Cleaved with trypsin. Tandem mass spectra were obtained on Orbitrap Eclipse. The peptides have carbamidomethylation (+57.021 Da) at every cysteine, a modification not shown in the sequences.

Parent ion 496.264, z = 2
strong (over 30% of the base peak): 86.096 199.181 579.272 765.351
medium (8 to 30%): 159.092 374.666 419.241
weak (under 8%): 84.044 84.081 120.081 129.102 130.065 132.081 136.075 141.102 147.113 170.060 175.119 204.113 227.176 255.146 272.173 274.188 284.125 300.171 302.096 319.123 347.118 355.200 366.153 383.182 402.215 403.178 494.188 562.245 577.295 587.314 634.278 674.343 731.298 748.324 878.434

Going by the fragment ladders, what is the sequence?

Neutral precursor mass: 990.513 Da, from m/z 496.264 at charge 2+.

The y ions, taken from the C-terminus, build up from water plus a proton (19.018):
y1 175.119: +156.101 = R
y2 272.173: +97.054 = P
y3 419.241: +147.068 = F
y4 579.272: +160.031 = C(+57.02)
y5 765.351: +186.079 = W
y6 878.434: +113.083 = L/I
Spacing between the final y ion and MH+: 113.09 = L/I

Result: LIWCFPR, 990.511 Da (calculated). The ladders do not distinguish L from I.

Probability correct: 0.99
Marked peaks:
  86.096 immonium L/I
  120.081 immonium F
  159.092 immonium W
  175.119 y1
  199.181 a2
  227.176 b2
  255.146 y2-NH3
  272.173 y2
  300.171 internal-IW
  319.123 internal-WC-CO
  347.118 internal-WC
  374.666 y5-NH3 2+
  383.182 y5 2+
  402.215 y3-NH3
  419.241 y3
  494.188 internal-WCF
  562.245 y4-NH3
  579.272 y4
  748.324 y5-NH3
  765.351 y5
  878.434 y6